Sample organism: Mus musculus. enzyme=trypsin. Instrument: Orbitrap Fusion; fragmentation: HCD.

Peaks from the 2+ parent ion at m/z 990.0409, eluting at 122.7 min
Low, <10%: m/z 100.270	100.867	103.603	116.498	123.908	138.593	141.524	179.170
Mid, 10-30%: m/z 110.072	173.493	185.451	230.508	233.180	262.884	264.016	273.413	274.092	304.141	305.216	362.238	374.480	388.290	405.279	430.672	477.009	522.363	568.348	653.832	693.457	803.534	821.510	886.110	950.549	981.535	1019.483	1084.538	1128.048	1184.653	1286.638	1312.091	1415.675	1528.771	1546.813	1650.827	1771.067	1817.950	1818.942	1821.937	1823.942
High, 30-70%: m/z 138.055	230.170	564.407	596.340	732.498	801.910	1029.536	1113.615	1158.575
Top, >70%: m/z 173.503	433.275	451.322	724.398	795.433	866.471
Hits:
1. (+304.21)-QYQAAYEQELK(+304.21) | 0.99
Mods: a TMTpro tag on the N-terminus and a TMTpro tag on K11 | Elemental formula: C77[13C]14H141N17[15N]4O27 | Precursor error: +0.8 ppm | Matched intensity: 53% | Bond coverage: 10 of 10 | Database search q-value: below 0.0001 | Species: Mus musculus | Order not shown by the fragments: none
What each peak is:
m/z 305.216: intact tag
m/z 405.279: a1
m/z 433.275: b1
m/z 451.322: y1
m/z 564.407: y2
m/z 568.348: a2
m/z 596.340: b2
m/z 693.457: y3
m/z 724.398: b3
m/z 795.433: b4
m/z 821.510: y4
m/z 866.471: b5
m/z 950.549: y5
m/z 981.535: prec-NH3²⁺
m/z 1029.536: b6
m/z 1113.615: y6
m/z 1158.575: b7
m/z 1184.653: y7
m/z 1286.638: b8
m/z 1415.675: b9
m/z 1528.771: b10
m/z 1546.813: y10